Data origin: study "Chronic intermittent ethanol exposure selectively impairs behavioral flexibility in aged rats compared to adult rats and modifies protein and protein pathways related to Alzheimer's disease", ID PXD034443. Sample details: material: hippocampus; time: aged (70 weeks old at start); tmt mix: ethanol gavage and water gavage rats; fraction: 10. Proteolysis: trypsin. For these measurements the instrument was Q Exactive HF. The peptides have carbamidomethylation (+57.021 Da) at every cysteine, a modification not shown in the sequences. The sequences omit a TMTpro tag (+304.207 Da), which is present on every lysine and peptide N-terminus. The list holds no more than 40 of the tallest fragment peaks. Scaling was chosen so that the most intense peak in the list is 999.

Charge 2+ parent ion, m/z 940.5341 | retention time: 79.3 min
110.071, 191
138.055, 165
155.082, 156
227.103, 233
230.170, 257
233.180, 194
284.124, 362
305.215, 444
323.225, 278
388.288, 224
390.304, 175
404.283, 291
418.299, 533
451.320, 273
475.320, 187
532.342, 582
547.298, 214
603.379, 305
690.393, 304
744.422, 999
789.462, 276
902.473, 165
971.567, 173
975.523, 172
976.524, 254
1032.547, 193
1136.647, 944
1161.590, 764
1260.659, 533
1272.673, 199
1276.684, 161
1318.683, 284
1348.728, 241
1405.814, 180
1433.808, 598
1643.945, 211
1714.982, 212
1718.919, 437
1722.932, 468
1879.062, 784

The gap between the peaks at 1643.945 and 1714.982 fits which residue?
Between the peaks lies a gap of 71.037, matching alanine (A), for which the residue mass is 71.037.

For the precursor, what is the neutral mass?
Take the m/z, subtract 1.00728, multiply what remains by 2, and you get 1879.054 Da.

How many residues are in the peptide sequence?
Residue count: 11.

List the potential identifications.
LNPDPCKPLAF - 99%

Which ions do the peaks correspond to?
1136.65 = y7, 1348.73 = y9, 418.30 = b1, 532.34 = b2, 744.42 = b4, 1433.81 = b7, 1643.95 = b9, 1714.98 = b10, 390.30 = a1, 1405.81 = a7, 690.39 = internal-PCK, 902.47 = internal-PDPCK, 971.57 = internal-PCKPLA, 305.22 = cleaved tag